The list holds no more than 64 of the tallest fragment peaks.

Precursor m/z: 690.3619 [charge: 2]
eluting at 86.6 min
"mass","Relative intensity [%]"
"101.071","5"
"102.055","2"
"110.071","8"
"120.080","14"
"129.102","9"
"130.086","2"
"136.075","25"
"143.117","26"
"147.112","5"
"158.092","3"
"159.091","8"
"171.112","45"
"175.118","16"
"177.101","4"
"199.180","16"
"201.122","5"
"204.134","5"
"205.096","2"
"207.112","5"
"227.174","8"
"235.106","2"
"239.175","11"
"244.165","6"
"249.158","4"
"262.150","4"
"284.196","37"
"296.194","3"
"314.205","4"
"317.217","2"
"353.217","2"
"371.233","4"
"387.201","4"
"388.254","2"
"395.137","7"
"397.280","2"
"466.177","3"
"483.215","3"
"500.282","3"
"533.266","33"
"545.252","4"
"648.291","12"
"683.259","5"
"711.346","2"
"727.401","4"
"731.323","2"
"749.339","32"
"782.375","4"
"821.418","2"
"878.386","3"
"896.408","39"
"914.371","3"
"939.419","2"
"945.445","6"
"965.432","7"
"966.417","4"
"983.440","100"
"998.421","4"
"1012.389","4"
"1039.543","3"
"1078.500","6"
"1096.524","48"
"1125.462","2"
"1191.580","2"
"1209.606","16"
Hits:
* AVILSFTDTQER, 99%
PTMs: none
Elemental formula: C60H98N16O21
Precursor error: +0.0 ppm
Matched intensity: 74%
Bond coverage: 8 of 11
Protein match: Ig-like domain-containing protein (MEDL_46738, A0A8S3TW36)
Peak assignments: 983.440 y8; 1096.524 y9; 171.112 b2; 896.408 y7; 284.196 b3; 533.266 y4; 749.339 y6; 143.117 a2; 1209.606 y10; 175.118 y1; 199.180 internal IL-CO; 120.080 F immonium; 648.291 y5; 227.174 internal IL; 965.432 y8-H2O; 207.112 internal SF-CO; 201.122 internal LS; 101.071 Q immonium; 966.417 y8-NH3; 314.205 internal ILS; 158.092 y1-NH3; 483.215 y8-H2O++; 296.194 internal ILS-H2O; 235.106 internal SF; 102.055 E immonium; 397.280 b4; 731.323 y6-H2O

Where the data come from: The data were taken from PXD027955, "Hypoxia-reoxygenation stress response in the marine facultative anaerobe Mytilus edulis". The sample originates from Mytilus edulis. Protease for the digest: trypsin. The data come from Q Exactive.